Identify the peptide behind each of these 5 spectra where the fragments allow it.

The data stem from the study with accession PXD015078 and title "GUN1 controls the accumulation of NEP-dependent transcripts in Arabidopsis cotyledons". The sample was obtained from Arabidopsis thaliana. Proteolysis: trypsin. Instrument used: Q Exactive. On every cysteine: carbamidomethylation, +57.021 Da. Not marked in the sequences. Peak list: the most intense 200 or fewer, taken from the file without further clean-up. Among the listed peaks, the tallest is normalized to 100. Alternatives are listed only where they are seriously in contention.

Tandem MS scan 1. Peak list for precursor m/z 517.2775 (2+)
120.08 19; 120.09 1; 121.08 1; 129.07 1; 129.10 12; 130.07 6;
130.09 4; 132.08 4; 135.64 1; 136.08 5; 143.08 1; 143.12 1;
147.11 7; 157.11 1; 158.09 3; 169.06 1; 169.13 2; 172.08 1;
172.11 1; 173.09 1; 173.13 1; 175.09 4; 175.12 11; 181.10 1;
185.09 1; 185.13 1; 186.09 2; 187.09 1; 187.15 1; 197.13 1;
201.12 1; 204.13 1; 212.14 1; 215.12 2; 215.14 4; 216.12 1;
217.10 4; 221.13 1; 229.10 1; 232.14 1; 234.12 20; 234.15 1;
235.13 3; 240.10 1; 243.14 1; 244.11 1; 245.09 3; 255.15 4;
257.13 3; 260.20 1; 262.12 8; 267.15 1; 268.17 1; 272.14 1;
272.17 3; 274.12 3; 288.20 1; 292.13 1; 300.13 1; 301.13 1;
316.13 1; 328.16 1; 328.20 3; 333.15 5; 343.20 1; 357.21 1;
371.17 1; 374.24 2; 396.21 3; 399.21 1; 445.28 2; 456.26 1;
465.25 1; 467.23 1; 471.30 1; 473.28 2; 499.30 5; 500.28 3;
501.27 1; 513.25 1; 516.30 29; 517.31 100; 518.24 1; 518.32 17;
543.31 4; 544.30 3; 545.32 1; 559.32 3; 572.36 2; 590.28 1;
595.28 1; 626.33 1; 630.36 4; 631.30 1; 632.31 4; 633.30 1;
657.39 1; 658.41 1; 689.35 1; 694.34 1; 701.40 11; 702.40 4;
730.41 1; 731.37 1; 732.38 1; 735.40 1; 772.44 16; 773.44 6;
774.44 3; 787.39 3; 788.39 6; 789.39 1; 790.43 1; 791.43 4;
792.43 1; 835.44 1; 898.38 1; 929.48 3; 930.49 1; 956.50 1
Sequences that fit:
- NFAAANANLK [confident, 99%]
Mods: none
Formula: C45H72N14O14
Backbone bonds with an ion: 8 of 9
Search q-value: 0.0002
Precursor neutral mass: 1032.540 Da
Identified fragments:
  120.08 immonium F
  121.08 immonium F iso1
  129.10 y_1-H2O
  130.09 y_1-NH3
  147.11 y_1
  234.12 a_2
  235.13 a_2 iso1
  244.11 b_2-H2O
  245.09 b_2-NH3
  257.13 AAN internal
  260.20 y_2
  262.12 b_2
  300.13 NAN internal
  316.13 b_3-NH3
  328.16 AAAN internal
  333.15 b_3
  357.21 y_3-NH3
  371.17 ANAN internal
  374.24 y_3
  445.28 y_4
  559.32 y_5
  630.36 y_6
  701.40 y_7
  702.40 y_7 iso1
  772.44 y_8
  773.44 y_8 iso1

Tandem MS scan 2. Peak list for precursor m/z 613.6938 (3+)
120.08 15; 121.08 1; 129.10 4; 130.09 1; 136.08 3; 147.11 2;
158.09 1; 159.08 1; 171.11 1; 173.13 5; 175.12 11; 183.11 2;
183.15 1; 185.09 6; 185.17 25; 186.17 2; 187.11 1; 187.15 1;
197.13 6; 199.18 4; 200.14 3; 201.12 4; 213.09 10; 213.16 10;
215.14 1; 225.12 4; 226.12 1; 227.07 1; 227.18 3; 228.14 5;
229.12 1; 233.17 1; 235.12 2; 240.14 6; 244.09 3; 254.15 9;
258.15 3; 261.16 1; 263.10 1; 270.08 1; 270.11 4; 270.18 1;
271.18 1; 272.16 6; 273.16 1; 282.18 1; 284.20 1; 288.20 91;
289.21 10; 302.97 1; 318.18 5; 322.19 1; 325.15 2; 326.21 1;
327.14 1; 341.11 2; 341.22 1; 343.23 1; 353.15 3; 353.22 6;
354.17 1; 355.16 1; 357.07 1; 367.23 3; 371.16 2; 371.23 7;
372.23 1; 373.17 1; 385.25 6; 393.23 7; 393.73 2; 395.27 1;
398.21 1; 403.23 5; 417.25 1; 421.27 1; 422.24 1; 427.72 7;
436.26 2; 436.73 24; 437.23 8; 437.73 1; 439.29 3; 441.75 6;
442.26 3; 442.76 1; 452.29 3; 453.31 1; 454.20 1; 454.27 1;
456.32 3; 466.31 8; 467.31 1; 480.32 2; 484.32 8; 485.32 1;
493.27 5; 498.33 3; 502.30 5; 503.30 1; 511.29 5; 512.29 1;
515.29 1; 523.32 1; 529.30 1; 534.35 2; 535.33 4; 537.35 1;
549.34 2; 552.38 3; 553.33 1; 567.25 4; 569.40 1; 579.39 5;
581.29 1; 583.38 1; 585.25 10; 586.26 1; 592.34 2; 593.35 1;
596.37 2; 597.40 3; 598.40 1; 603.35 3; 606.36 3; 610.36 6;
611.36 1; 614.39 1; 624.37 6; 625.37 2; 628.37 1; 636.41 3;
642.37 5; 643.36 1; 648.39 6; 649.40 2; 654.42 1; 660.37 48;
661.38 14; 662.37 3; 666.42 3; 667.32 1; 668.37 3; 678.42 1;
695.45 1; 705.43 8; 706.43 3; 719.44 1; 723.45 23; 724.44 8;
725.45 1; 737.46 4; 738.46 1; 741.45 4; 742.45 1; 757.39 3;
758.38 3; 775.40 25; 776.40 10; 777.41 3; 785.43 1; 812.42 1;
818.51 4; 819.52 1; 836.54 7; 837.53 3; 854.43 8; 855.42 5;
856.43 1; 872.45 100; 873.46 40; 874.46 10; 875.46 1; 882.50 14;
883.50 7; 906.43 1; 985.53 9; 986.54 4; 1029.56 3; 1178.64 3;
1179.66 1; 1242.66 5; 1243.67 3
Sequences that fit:
- VIGTLLGSILPDGTVDIR [confident, 99%]
Mods: none
Formula: C82H143N21O26
Backbone bonds with an ion: 16 of 17
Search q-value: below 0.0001
Precursor neutral mass: 1838.060 Da
Identified fragments:
  158.09 y_1-NH3
  159.08 GT internal
  171.11 IG internal
  173.13 SI-CO internal
  175.12 y_1
  183.11 SI-H2O internal
  185.09 PD-CO internal
  185.17 a_2
  186.17 a_2 iso1
  187.15 TL-CO internal
  197.13 TL-H2O internal
  199.18 LL-CO internal
  201.12 SI internal
  213.09 PD internal
  213.16 b_2
  215.14 TL internal
  227.18 LL internal
  229.12 DI internal
  240.14 LGS-H2O internal
  254.15 IGT-H2O internal
  258.15 LGS internal
  270.11 PDG internal
  270.18 b_3
  271.18 y_2-NH3
  272.16 IGT internal
  273.16 IGT internal iso1
  284.20 LLG internal
  288.20 y_2
  289.21 y_2 iso1
  343.23 a_4
  353.22 b_4-H2O
  371.16 PDGT internal
  371.23 b_4
  372.23 b_4 iso1
  373.17 DGTV internal
  385.25 IGTL internal
  403.23 y_3
  427.72 y_8-H2O²⁺
  436.73 y_8²⁺
  437.23 y_8²⁺ iso1
  437.73 y_8²⁺ iso2
  456.32 a_5
  466.31 b_5-H2O
  484.32 b_5
  485.32 b_5 iso1
  493.27 y_9²⁺
  502.30 y_4
  503.30 y_4 iso1
  569.40 a_6
  579.39 b_6-H2O
  585.25 PDGTVD internal
  586.26 PDGTVD internal iso1
  597.40 b_6
  598.40 b_6 iso1
  603.35 y_5
  636.41 b_7-H2O
  654.42 b_7
  660.37 y_6
  661.38 y_6 iso1
  662.37 y_6 iso2
  723.45 b_8-H2O
  724.44 b_8-H2O iso1
  725.45 b_8-H2O iso2
  741.45 b_8
  757.39 y_7-H2O
  775.40 y_7
  776.40 y_7 iso1
  777.41 y_7 iso2
  836.54 b_9-H2O
  872.45 y_8
  873.46 y_8 iso1
  874.46 y_8 iso2
  875.46 y_8 iso3
  985.53 y_9
  986.54 y_9 iso1
  1242.66 y_12
  1243.67 y_12 iso1

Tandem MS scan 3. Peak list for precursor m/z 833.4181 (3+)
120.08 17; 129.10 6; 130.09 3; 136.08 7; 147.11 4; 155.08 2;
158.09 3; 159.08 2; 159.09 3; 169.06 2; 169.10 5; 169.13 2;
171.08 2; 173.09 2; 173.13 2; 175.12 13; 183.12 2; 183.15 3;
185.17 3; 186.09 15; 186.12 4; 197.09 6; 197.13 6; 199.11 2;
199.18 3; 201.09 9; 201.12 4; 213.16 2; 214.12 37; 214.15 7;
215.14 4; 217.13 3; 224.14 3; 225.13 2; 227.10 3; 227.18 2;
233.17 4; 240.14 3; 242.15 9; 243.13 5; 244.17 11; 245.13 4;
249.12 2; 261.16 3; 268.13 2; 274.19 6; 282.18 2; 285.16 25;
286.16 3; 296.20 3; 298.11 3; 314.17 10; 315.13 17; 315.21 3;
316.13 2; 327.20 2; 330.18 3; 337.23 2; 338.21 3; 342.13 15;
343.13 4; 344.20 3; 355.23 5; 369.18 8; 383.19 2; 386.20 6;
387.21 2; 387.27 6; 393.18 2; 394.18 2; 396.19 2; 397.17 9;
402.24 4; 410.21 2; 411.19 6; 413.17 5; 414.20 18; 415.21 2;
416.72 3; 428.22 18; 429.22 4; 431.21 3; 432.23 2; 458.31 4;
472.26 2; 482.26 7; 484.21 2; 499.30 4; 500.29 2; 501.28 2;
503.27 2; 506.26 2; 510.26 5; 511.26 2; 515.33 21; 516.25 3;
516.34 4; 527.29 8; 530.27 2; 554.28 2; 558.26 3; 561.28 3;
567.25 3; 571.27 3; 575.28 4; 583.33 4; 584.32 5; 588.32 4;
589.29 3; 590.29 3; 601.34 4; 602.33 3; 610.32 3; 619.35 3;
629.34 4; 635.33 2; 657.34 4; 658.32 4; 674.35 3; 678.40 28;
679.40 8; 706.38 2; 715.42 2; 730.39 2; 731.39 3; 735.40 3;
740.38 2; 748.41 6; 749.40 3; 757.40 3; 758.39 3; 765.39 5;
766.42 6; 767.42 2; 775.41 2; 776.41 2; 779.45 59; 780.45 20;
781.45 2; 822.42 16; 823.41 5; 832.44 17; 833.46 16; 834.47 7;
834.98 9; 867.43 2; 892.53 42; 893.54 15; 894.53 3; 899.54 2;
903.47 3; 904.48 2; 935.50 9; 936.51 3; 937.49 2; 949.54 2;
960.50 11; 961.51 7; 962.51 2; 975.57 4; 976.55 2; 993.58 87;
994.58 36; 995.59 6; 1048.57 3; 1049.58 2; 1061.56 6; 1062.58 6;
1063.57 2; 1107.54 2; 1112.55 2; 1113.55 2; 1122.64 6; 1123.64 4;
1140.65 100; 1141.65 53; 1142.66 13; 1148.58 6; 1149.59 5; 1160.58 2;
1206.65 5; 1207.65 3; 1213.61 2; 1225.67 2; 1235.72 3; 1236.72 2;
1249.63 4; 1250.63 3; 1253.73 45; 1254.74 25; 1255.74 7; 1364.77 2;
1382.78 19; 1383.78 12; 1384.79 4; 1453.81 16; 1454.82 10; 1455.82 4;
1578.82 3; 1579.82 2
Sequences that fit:
- QLIYTFPEDAATSTGAPFWSAPK [fairly confident, 90%]
Mods: none
Formula: C117H168N26O35
Backbone bonds with an ion: 17 of 22
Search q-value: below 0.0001
Precursor neutral mass: 2497.232 Da
Identified fragments:
  120.08 immonium F
  129.10 y_1-H2O
  130.09 y_1-NH3
  136.08 immonium Y
  147.11 y_1
  159.09 immonium W
  214.15 a_2
  224.14 b_2-H2O
  225.13 b_2-NH3
  242.15 b_2
  244.17 y_2
  315.21 y_3
  337.23 b_3-H2O
  338.21 b_3-NH3
  355.23 b_3
  402.24 y_4
  416.72 y_7²⁺
  500.29 b_4-H2O
  501.28 b_4-NH3
  588.32 y_5
  601.34 b_5-H2O
  602.33 b_5-NH3
  619.35 b_5
  735.40 y_6
  748.41 b_6-H2O
  766.42 b_6
  767.42 b_6 iso1
  903.47 y_8
  904.48 y_8 iso1
  960.50 y_9
  961.51 y_9 iso1
  962.51 y_9 iso2
  1061.56 y_10
  1107.54 b_9
  1148.58 y_11
  1149.59 y_11 iso1
  1160.58 b_10-H2O
  1249.63 b_11
  1250.63 b_11 iso1

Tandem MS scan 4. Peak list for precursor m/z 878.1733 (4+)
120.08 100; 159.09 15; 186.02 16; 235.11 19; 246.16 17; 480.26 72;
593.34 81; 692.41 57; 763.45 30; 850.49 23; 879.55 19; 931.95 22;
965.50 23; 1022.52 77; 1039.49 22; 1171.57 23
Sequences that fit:
- LPGETLSDFLSHHQNNAFSMNFGDSAVLAYAR [tentative, 45%]
- IPGETLSDFLSHHQNNAFSMNFGDSAVLAYAR [tentative, 45%]
Precursor neutral mass: 3508.664 Da
Identified fragments under the best match:
  120.08 immonium F
  235.11 FS internal
  246.16 y_2
  480.26 y_4
  593.34 y_5
  692.41 y_6
  763.45 y_7
  850.49 y_8
  965.50 y_9
  1022.52 y_10
  1039.49 b_19-H2O²⁺

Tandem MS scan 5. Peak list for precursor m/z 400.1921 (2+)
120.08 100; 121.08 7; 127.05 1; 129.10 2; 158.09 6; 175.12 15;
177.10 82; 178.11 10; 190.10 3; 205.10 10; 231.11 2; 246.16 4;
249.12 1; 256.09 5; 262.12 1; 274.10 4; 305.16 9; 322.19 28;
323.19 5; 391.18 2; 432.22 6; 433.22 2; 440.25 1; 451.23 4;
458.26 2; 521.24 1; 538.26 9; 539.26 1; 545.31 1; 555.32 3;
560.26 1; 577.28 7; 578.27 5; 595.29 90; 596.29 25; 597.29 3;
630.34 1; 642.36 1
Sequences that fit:
- GFGSEFR [confident, 99%]
Mods: none
Formula: C36H50N10O11
Backbone bonds with an ion: 5 of 6
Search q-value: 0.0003
Precursor neutral mass: 798.370 Da
Identified fragments:
  120.08 immonium F
  121.08 immonium F iso1
  158.09 y_1-NH3
  175.12 y_1
  177.10 a_2
  178.11 a_2 iso1
  205.10 b_2
  256.09 GSE-H2O internal
  262.12 b_3
  274.10 GSE internal
  305.16 y_2-NH3
  322.19 y_2
  323.19 y_2 iso1
  391.18 parent-H2O²⁺
  433.22 y_3-H2O
  451.23 y_3
  521.24 y_4-NH3
  538.26 y_4
  577.28 y_5-H2O
  595.29 y_5
  596.29 y_5 iso1
  597.29 y_5 iso2